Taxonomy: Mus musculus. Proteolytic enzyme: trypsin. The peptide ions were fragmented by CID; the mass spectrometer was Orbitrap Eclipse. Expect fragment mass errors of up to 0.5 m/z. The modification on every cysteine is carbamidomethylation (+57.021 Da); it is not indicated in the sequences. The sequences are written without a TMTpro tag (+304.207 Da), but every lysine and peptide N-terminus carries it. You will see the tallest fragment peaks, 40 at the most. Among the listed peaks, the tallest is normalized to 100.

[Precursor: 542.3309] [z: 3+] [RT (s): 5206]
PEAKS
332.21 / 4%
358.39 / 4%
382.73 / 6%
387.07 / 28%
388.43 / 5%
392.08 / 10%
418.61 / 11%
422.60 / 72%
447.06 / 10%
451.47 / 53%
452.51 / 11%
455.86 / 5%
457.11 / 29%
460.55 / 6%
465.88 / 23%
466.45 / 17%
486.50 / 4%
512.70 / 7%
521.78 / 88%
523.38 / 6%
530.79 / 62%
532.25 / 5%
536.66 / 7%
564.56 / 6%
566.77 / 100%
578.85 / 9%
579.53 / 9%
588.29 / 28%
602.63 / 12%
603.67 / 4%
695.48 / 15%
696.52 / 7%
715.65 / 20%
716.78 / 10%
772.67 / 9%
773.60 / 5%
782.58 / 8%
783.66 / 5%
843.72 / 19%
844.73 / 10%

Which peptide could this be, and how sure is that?
- LALGGLTEDK - fairly confident, 95%

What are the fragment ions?
418.61 -> b1, 451.47 -> y1, 452.51 -> y1 iso1, 457.11 -> b7-H2O 2+, 465.88 -> b7 2+, 512.70 -> y7 2+, 521.78 -> b8-H2O 2+, 530.79 -> b8 2+, 536.66 -> prec-H2O 3+, 566.77 -> y2, 588.29 -> b9 2+, 602.63 -> b3, 603.67 -> b3 iso1, 695.48 -> y3, 696.52 -> y3 iso1

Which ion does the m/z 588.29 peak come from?
m/z 588.29: b9 2+, the first 9 residues (LALGGLTED), charge 2+.